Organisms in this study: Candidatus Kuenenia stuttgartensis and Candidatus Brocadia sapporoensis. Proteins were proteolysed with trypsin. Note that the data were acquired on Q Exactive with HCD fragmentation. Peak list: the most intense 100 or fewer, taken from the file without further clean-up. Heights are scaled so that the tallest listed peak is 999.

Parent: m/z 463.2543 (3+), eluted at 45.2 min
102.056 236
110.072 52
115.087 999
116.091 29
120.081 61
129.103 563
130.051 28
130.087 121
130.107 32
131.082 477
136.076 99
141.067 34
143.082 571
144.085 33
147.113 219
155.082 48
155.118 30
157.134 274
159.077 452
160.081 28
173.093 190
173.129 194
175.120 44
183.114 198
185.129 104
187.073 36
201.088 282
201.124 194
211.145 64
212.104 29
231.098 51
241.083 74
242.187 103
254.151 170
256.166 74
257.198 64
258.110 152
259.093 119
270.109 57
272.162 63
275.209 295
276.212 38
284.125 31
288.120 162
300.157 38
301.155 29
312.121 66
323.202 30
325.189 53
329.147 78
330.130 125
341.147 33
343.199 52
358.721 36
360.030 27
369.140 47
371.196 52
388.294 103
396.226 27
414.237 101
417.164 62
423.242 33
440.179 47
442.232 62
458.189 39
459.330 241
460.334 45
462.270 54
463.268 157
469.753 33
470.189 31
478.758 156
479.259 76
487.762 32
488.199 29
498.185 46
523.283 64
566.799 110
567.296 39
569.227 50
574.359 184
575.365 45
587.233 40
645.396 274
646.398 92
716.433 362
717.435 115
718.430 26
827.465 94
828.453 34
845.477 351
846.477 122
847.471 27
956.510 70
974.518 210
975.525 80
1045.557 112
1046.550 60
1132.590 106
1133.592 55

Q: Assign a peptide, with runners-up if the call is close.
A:
#1 AALSAEEAADALKK (high, 99%)

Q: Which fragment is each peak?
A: a2 = 115.087, b2 = 143.082, y1-H2O = 129.103, int SA-CO = 131.082, int SA = 159.077, y7 = 716.433, y8 = 845.477, y2 = 275.209, int AE = 201.088, int AL-CO = 157.134, y6 = 645.396, y4 = 459.330, E immonium = 102.056, y1 = 147.113, y9 = 974.518, int LS-H2O = 183.114, int LS = 201.124, int LS-CO = 173.129, int AE-CO = 173.093, y5 = 574.359, int ALS-H2O = 254.151, int SAE = 288.120, y9-H2O^2 = 478.758, int AAD = 258.110, int AEE = 330.130, y8 M+1 = 846.477, y1-NH3 = 130.087, int EE = 259.093, y7 M+1 = 717.435, y10 = 1045.557, y11^2 = 566.799, y11 = 1132.590, int AL = 185.129, y3 = 388.294, int LK = 242.187, b5 = 414.237, y8-H2O = 827.465, y6 M+1 = 646.398, y9 M+1 = 975.525, int AADA = 329.147, y9-H2O^2 M+1 = 479.259, b3 = 256.166, int EE-H2O = 241.083, y9-H2O = 956.510, int AEE-H2O = 312.121, y10^2 = 523.283, y2-H2O = 257.198, int ALS = 272.162, int SAEE = 417.164, int SAE-H2O = 270.109, y11 M+1 = 1133.592, b4-H2O = 325.189, b4 = 343.199, int ADAL = 371.196, int EE-CO = 231.098, y4 M+1 = 460.334, y5 M+1 = 575.365, y11^2 M+1 = 567.296, y2 M+1 = 276.212, int DAL = 300.157, int AD = 187.073, y7^2 = 358.721, int SA-H2O = 141.067, y8-NH3 = 828.453, y8^2 = 423.242, b2 M+1 = 144.085, y9^2 = 487.762, y1-H2O M+1 = 130.107, y6^2 = 323.202, a2 M+1 = 116.091, int SA M+1 = 160.081, b5-H2O = 396.226

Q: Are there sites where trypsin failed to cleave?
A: It contains 1, located after K13.

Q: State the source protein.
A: Rhamnogalacturonan lyase domain-containing protein (kustd1699, Q1PZD9, Kuenenia stuttgartiensis), residues 52 to 65; number of other genes with the same peptide: 1.